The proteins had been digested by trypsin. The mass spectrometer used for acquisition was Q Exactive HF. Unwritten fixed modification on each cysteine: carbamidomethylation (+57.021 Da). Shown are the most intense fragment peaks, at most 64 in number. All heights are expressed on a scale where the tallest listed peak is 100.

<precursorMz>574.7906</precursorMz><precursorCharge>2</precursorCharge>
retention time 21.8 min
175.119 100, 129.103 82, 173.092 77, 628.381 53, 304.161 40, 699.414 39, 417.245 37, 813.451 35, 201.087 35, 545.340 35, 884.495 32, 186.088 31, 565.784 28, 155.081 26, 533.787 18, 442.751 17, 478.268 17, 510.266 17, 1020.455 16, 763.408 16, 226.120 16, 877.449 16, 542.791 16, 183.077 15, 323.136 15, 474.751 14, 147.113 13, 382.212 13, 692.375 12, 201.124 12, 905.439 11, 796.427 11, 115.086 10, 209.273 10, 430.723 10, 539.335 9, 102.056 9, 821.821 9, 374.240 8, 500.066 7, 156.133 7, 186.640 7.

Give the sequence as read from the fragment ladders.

The precursor is at m/z 574.7906, its charge is 2+, and its neutral mass is 1147.567 Da.

y-ion ladder, read starting at the C-terminus, from H2O plus a proton (19.018):
y1 175.119: +156.101 = R
y2 304.161: +129.042 = E
y3 417.245: +113.084 = L/I
y4 545.340: +128.095 = K
y5 692.375: +147.035 = M(+15.99)
y6 763.408: +71.033 = A
y7 877.449: +114.041 = N
MH+ exceeds the last y ion by 271.12, corresponding to a gap that could be D + R

Putting the steps together: [271.12]NAM(ox)KLER. This is not a full sequence. Leu and Ile weigh the same, so both are written L.

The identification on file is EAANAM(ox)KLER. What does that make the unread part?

271.12 Da is EAA, whose residues add up to 271.117.
Whole peptide: calculated 1147.566 Da, measured 1147.567.

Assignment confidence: 99%
Identified fragments: 175.12 y1 | 173.09 a2 | 628.38 y5-CH4SO | 304.16 y2 | 699.41 y6-CH4SO | 417.25 y3 | 201.09 b2 | 545.34 y4 | 884.50 y8-CH4SO | 186.09 internal AN | 565.78 precursor-H2O²⁺ | 442.75 y8-CH4SO²⁺ | 478.27 y9-CH4SO²⁺ | 510.27 y9²⁺ | 763.41 y6 | 877.45 y7 | 542.79 precursor-CH4SO²⁺ | 183.08 b2-H2O | 474.75 y8²⁺ | 382.21 y6²⁺ | 692.38 y5 | 430.72 y7-NH3²⁺ | 102.06 a1